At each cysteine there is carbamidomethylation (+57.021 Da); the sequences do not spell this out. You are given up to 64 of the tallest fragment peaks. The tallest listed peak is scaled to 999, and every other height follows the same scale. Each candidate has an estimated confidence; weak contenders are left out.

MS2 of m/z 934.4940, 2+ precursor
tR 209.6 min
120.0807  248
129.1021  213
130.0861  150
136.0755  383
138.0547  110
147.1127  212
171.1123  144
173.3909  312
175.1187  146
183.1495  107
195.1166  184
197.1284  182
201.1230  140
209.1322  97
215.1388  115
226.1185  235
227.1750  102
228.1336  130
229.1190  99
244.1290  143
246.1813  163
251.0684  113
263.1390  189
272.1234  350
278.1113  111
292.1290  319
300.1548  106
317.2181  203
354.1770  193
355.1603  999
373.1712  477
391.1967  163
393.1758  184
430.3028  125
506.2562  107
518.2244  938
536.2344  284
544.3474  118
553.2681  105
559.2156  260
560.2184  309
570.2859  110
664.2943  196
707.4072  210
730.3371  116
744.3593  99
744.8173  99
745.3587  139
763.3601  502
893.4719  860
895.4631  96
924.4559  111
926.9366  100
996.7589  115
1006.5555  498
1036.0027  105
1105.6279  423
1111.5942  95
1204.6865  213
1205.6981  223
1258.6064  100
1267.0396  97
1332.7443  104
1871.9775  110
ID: [Carbamyl]-DLTYQVVLGEYNLAVK (0.90)
Mods: carbamylation on the N-terminus
Calculated monoisotopic mass: 1866.9727 Da
Precursor mass error: +0.4 ppm
Matched intensity: 67%
Backbone bonds with an ion: 13 of 15
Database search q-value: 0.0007
Measured neutral mass: 1866.973 Da
Residues the ladder does not order: D1-L2, G9-E10
Fragment annotation:
y1-18 129.10
y1-17 130.09
immonium Y 136.08
y1 147.11
internal LG 171.11
internal LT-18 197.13
internal LT 215.14
internal QV 228.13
a2 244.13
y2 246.18
b2 272.12
internal YN 278.11
internal YQ 292.13
internal LGE 300.15
y3 317.22
b3-18 355.16
b3 373.17
internal YQV 391.20
internal TYQ 393.18
y4 430.30
b4-18 518.22
b4 536.23
y5 544.35
b5 664.29
y6 707.41
b6 763.36
y8 893.47
y9 1006.56
y10 1105.63
y11 1204.69
y11 iso1 1205.70
y12 1332.74

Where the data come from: Conditions of this sample: organism: human gut microbiota; material: fecal microbes (stool). Peptides were generated by digestion with trypsin. Peptides were fragmented with HCD and the spectra were recorded on Orbitrap Fusion.